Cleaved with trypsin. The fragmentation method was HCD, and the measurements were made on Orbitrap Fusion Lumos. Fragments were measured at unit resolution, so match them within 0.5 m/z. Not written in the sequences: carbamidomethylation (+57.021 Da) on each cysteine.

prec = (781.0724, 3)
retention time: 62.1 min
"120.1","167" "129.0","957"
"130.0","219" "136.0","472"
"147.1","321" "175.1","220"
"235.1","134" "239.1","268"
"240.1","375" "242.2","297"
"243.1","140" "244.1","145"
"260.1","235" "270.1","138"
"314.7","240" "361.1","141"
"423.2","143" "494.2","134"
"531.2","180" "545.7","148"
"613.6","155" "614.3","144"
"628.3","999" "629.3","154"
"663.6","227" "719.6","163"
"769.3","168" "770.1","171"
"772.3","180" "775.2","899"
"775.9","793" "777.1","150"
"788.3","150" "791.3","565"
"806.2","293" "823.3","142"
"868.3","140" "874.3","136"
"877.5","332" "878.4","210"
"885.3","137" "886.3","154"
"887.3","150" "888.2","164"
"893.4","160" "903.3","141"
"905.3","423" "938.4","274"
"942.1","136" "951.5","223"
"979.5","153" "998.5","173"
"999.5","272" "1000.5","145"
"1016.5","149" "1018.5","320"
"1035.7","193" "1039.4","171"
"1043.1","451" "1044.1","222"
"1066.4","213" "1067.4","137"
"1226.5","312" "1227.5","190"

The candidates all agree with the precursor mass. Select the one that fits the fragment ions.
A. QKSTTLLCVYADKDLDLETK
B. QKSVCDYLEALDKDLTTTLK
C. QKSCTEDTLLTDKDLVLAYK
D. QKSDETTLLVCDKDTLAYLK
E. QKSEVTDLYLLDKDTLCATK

D; QKSDETTLLVCDKDTLAYLK. Matching b and y ions: 5 for A, 8 for B, 6 for C, 19 for D and 8 for E.

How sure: confident
Fragment annotation:
mz,ion
147.1,y1
260.1,y2
423.2,y3
494.2,y4
823.3,y7
951.5,y8
1066.4,y9
1226.5,y10
663.6,y11(2+)
877.5,y15(2+)
942.1,y16(2+)
628.3,y16(3+)
1043.1,y18(2+)
903.3,b8
1016.5,b9
242.2,y2-H2O
239.1,b2-H2O
240.1,b2-NH3
772.3,b7-H2O
885.3,b8-H2O
886.3,b8-NH3
998.5,b9-H2O
129.0,y1-H2O or b2(2+)
868.3,b15(2+) or y15-H2O(2+)
999.5,y17(2+) or b9-NH3
775.2,precursor-H2O(3+)
136.0,immonium Y
1067.4,y9+i
1227.5,y10+i